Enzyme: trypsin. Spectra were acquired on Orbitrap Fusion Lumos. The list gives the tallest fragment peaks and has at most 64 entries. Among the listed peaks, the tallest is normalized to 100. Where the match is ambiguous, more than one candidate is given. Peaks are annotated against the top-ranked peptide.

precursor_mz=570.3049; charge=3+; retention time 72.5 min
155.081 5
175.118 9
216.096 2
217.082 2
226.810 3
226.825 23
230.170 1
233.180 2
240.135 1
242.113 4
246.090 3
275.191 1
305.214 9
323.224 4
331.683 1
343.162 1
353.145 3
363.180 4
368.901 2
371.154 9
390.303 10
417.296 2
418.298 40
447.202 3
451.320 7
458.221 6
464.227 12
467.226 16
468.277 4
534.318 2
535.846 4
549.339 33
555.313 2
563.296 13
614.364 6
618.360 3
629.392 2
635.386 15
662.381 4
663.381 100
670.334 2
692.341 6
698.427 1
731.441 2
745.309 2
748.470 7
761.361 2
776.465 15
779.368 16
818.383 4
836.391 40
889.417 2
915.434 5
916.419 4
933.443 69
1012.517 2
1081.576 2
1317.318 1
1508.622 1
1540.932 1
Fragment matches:
y1 175.118
y3 363.180
y4 464.227
y5 563.296
y6 692.341
y7 779.368
y8 836.391
y9 933.443
y9^2+ 467.226
b1 418.298
b2 549.339
b3 663.381
b4 776.465
y4-NH3 447.202
y7-H2O 761.361
y8-H2O 818.383
y9-H2O 915.434
y9-NH3 916.419
y9-H2O^2+ 458.221
a1 390.303
a3 635.386
a4 748.470
int PG 155.081
int SE 217.082
int PGS 242.113
int MN 246.090
int PGSE 371.154
cleaved tag 305.214
Sequence: [+304.2071]-IMNIPGSEVTGMR
How sure: high
Other possibilities: none
Theoretical neutral mass: 1707.8973 Da
Backbone bonds with an ion: 11 of 12
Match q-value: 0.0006
Stretches of unproven order: G11-M12